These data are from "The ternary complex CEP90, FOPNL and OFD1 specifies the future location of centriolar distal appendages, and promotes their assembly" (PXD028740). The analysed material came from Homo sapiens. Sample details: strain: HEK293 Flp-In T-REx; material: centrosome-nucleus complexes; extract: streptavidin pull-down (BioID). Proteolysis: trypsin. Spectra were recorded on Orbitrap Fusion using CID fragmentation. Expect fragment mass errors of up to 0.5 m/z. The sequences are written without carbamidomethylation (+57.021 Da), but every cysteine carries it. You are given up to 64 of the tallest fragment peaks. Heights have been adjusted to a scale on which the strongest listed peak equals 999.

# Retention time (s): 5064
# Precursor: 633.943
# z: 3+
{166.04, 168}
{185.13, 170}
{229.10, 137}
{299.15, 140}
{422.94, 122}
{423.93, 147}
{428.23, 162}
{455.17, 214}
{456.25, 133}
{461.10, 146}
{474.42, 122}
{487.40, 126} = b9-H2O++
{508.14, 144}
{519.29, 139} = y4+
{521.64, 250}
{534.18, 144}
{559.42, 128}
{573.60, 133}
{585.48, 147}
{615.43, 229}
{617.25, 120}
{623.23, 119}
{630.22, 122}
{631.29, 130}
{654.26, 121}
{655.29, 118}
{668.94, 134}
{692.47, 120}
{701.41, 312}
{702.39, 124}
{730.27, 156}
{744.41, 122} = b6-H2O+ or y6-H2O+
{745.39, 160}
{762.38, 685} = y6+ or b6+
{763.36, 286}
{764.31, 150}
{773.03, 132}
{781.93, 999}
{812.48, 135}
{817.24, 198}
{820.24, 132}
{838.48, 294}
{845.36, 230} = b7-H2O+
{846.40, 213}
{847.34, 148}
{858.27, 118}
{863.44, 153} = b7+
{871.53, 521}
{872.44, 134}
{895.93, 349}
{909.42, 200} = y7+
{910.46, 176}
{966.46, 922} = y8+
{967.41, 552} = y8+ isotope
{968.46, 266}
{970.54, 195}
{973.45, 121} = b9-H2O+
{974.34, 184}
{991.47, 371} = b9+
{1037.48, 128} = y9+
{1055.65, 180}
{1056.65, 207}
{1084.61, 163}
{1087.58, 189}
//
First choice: QFGQWDTAGFENEDQK [85%]
Calculated mass: 1898.8071 Da; Protein match: Lysine-rich nucleolar protein 1 (KNOP1, Q1ED39); Protein positions: 358-373; Precursor neutral mass: 1898.807 Da